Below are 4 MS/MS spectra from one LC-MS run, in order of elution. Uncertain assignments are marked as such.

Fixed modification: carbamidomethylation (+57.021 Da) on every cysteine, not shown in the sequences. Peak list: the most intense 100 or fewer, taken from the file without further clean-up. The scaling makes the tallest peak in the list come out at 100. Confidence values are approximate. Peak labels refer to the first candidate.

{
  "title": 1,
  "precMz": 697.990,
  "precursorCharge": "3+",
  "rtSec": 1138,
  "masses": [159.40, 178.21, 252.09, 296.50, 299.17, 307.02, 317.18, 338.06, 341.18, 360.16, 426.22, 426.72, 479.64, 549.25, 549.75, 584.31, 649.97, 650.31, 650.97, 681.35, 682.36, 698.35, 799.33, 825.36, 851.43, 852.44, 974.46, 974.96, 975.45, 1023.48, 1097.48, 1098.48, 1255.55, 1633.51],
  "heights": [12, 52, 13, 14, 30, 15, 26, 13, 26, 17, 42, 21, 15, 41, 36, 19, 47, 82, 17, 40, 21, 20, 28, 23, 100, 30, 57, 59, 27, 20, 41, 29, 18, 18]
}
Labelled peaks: 299.17 = y3-H2O, 317.18 = y3, 341.18 = y7^2, 426.22 = y9^2, 426.72 = y9^2 isotope, 584.31 = y6, 649.97 = y21^3, 650.31 = y21^3 isotope, 681.35 = y7, 682.36 = y7 isotope, 825.36 = y18^2, 851.43 = y9, 852.44 = y9 isotope, 974.46 = y21^2, 974.96 = y21^2 isotope, 1023.48 = y11
Candidate sequences:
#1 GSP[Oxidation]GKP[Oxidation]GPQGSSGDP[Oxidation]GPP[Oxidation]GPP[Oxidation]GK	30%

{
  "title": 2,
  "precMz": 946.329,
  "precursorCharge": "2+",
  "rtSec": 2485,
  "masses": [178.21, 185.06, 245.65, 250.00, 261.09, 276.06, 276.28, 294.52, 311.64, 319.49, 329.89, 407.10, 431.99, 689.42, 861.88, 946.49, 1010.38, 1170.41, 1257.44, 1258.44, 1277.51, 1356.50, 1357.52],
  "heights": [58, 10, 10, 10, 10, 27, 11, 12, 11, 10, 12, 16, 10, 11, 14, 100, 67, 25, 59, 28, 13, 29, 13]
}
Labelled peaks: 261.09 = internal ME, 276.06 = b2, 407.10 = b3, 1010.38 = y8, 1170.41 = y9, 1257.44 = y10, 1258.44 = y10 isotope, 1356.50 = y11
Candidate sequences:
#1 CDMEVSCPD[Dehydrated]GYTCCR	25%
#2 CDMEVSCPDGYT[Dehydrated]CCR	10%
The peaks do not settle the modification site.

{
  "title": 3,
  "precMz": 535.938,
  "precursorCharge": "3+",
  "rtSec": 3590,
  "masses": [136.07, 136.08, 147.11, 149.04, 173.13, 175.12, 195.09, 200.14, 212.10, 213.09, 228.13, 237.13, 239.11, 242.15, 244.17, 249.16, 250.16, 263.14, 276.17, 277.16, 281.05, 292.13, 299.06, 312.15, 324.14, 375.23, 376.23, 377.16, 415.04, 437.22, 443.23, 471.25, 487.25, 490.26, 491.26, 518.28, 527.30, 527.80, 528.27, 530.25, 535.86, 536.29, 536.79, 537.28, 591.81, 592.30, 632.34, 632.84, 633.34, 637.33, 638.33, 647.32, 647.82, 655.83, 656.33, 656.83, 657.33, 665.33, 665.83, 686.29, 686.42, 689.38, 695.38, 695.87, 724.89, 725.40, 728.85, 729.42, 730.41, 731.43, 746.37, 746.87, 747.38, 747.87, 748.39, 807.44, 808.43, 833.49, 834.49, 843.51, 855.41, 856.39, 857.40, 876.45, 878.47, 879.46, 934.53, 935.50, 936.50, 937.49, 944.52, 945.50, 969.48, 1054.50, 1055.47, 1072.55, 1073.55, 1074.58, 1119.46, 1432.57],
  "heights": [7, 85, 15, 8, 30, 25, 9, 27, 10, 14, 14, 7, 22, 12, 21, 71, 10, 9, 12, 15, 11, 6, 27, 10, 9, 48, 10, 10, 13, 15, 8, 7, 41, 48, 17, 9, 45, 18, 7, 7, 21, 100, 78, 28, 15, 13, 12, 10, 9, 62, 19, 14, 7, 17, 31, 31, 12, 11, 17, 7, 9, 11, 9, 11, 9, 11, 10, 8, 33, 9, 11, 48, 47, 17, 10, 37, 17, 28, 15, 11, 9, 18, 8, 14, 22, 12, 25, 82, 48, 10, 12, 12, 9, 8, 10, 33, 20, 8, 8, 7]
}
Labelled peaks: 136.08 = imm(Y), 175.12 = y1, 195.09 = internal HG, 242.15 = internal AGL, 249.16 = a2, 250.16 = a2 isotope, 276.17 = y2, 277.16 = b2, 375.23 = y3, 376.23 = y3 isotope, 490.26 = y4, 491.26 = y4 isotope, 528.27 = y10-NH3^2, 591.81 = y11-H2O^2, 592.30 = y11-H2O^2 isotope, 637.33 = y5, 638.33 = y5 isotope, 656.33 = y12-H2O^2, 656.83 = y12-H2O^2 isotope, 657.33 = y12-H2O^2 2nd isotope, 665.33 = y12^2, 665.83 = b12^2, 746.87 = y13^2, 807.44 = y7, 808.43 = y7 isotope, 856.39 = b8, 857.40 = b8 isotope, 878.47 = y8, 935.50 = y9, 936.50 = y9 isotope, 969.48 = b9, 1072.55 = y10, 1073.55 = y10 isotope
Candidate sequences:
#1 LYQ[Deamidated]QHGAGLFDVTR	55%
#2 LYQQ[Deamidated]HGAGLFDVTR	40%
The peaks do not settle the modification site.

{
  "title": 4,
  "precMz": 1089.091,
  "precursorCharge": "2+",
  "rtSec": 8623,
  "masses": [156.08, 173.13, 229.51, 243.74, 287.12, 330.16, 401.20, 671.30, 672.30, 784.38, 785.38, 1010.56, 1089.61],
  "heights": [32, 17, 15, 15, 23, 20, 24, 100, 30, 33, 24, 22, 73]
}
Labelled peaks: 156.08 = y1, 173.13 = a2, 287.12 = y2, 330.16 = b3, 401.20 = b4, 671.30 = y5, 672.30 = y5 isotope, 784.38 = y6, 785.38 = y6 isotope, 1010.56 = y8
Candidate sequences:
#1 TVEAVQLNQALLLLPWTMH	90%
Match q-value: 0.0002; Order not shown by the fragments: T1-E3, V5-L11, P15-T17

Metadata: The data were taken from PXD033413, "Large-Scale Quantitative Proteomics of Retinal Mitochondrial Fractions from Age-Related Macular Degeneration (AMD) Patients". The sample analysed here came from Homo sapiens. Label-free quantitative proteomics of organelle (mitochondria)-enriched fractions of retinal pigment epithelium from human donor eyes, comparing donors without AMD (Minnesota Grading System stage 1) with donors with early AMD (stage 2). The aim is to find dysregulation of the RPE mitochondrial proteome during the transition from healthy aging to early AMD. The sample was digested using trypsin. MS/MS acquired on Orbitrap Fusion Lumos.